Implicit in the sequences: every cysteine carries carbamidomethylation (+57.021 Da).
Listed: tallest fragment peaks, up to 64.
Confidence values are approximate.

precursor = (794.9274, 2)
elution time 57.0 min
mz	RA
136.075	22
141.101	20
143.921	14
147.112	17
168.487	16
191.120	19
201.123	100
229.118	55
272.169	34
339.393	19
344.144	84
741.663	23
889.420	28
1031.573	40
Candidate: DIDITPDFLIEVAK
Assignment confidence: 90%
Theoretical neutral mass: 1587.8396 Da
Error: +0.4 ppm
Share of listed intensity explained: 60%
From protein: tRNA (guanosine(18)-2'-O)-methyltransferase (TRM3, Q07527)
Residues: 599-612
Residues the ladder does not order: D1-I2, I4-T5, P6-A13
What each peak is: y1 at 147.112; y9 at 1031.573; b2 at 229.118; b3 at 344.144; a2 at 201.123

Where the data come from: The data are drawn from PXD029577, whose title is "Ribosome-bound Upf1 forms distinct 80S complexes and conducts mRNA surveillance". Material from Saccharomyces cerevisiae was analysed. Experimental condition: method: Orbitrap Fusion Lumos, C-terminal FLAG tag dataset. Protein digestion was performed with trypsin.